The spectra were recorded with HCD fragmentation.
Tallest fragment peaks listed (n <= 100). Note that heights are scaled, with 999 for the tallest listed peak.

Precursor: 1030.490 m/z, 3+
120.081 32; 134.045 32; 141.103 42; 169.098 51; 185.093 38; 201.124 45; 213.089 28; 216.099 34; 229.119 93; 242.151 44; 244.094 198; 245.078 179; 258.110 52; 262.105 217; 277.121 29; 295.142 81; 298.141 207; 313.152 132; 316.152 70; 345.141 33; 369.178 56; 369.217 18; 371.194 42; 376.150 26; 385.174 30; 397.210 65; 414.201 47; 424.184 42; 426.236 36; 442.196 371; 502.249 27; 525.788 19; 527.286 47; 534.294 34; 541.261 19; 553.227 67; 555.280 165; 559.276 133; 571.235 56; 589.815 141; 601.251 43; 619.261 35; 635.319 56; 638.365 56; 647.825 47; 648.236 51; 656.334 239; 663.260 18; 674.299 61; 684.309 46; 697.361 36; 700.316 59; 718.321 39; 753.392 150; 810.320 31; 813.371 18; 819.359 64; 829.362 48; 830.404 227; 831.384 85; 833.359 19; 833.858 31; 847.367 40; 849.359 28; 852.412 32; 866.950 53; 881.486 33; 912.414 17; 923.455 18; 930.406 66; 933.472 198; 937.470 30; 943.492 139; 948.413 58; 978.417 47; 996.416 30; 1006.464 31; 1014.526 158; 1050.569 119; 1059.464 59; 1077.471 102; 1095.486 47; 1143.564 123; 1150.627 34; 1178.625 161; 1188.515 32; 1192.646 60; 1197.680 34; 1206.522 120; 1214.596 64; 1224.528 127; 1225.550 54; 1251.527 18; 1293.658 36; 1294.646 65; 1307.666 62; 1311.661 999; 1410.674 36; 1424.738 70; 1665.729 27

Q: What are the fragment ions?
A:
y1: 134.045
y2: 262.105
y5: 559.276
y6: 674.299
y7: 830.404
y8: 943.492
y9: 1014.526
y10: 1143.564
y11: 1214.596
y12: 1311.661
y12²⁺: 656.334
y13: 1424.738
y17²⁺: 933.472
b2: 229.119
b3: 316.152
b5: 502.249
b7: 718.321
b8: 847.367
b9: 948.413
b10: 1095.486
b11: 1224.528
b15: 1665.729
y2-H2O: 244.094
y2-NH3: 245.078
y5-H2O: 541.261
y7-NH3: 813.371
y12-H2O: 1293.658
y12-NH3: 1294.646
y12-NH3²⁺: 647.825
b3-H2O: 298.141
b4-H2O: 397.210
b7-H2O: 700.316
b8-H2O: 829.362
b9-H2O: 930.406
b10-H2O: 1077.471
b11-H2O: 1206.522
a2: 201.124
PA-CO internal: 141.103
PA internal: 169.098
PS internal: 185.093
DP internal: 213.089
SQ internal: 216.099
LQ internal: 242.151
QE internal: 258.110
FE internal: 277.121
PSQ-H2O internal: 295.142
PSQ internal: 313.152
SQE internal: 345.141
PAEA internal: 369.178
QEL internal: 371.194
PSLQ internal: 426.236
EPSQ internal: 442.196
PSQEL internal: 555.280
PAEALR internal: 638.365
imm(F): 120.081

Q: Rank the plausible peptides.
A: VESVSSEETFEPSQELPAEALRDPSLQD (confident, 99%)